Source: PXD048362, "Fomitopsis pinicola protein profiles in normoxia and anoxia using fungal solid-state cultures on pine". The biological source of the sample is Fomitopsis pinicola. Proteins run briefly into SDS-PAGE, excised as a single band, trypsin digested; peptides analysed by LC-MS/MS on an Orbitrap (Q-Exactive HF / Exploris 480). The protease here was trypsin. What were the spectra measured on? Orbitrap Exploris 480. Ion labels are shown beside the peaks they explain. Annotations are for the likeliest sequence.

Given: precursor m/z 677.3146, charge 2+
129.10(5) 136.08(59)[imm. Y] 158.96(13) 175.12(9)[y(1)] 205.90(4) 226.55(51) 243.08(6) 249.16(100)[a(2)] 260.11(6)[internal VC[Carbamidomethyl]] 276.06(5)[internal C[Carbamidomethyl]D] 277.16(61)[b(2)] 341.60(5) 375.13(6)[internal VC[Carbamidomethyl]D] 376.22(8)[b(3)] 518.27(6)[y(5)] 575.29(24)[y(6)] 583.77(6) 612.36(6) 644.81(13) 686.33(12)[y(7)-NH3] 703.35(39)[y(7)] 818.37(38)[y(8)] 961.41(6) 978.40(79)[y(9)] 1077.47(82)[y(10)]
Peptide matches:
#1 YIVC[Carbamidomethyl]DQGGSQAR - high
Modifications: carbamidomethylation on C4
Molecular formula: C55H88N18O20S
Intensity explained: 82%
Bonds covered: 7 of 11
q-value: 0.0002